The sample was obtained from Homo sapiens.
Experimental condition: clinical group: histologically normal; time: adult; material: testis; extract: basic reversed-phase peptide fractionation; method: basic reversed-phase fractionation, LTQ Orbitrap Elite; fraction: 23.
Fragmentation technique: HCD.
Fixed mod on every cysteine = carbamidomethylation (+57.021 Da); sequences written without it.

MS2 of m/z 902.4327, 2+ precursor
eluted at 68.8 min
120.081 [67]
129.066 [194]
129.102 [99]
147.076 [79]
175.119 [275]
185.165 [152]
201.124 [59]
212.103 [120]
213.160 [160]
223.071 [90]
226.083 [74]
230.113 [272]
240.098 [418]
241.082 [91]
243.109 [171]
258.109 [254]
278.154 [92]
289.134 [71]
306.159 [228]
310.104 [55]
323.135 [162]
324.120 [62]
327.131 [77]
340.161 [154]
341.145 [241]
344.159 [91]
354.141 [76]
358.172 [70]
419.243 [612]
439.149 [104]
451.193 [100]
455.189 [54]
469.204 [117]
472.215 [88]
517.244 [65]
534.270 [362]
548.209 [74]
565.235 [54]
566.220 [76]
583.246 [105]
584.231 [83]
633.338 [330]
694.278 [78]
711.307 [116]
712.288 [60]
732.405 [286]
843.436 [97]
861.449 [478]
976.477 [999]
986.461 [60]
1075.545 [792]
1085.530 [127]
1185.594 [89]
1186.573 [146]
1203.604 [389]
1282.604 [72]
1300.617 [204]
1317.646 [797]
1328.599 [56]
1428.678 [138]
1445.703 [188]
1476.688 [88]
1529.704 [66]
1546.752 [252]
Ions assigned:
- 175.119: y1
- 230.113: a2
- 240.098: b2-H2O
- 241.082: b2-NH3
- 243.109: internal-QN
- 258.109: b2
- 289.134: y2-NH3
- 306.159: y2
- 340.161: internal-QTQ-H2O
- 341.145: b3-H2O
- 344.159: internal-TQN
- 358.172: internal-QTQ
- 419.243: y3
- 469.204: b4-H2O
- 472.215: internal-QTQN
- 517.244: y4-NH3
- 534.270: y4
- 583.246: b5-H2O
- 584.231: b5-NH3
- 633.338: y5
- 711.307: b6-H2O
- 712.288: b6-NH3
- 732.405: y6
- 843.436: y7-H2O
- 861.449: y7
- 976.477: y8
- 1075.545: y9
- 1185.594: y10-H2O
- 1186.573: y10-NH3
- 1203.604: y10
- 1300.617: y11-NH3
- 1317.646: y11
- 1428.678: y12-NH3
- 1445.703: y12
- 1546.752: y13
Candidate sequences:
1. Q[Deamidated]QTQNQVDEVVDIMR [favoured, 80%]
2. QQ[Deamidated]TQNQVDEVVDIMR [outside chance, 20%]
The fragments leave the site open.
Protein match: Vesicle-associated membrane protein 3 (VAMP3, Q15836); Species: Homo sapiens; Observed mass: 1802.851 Da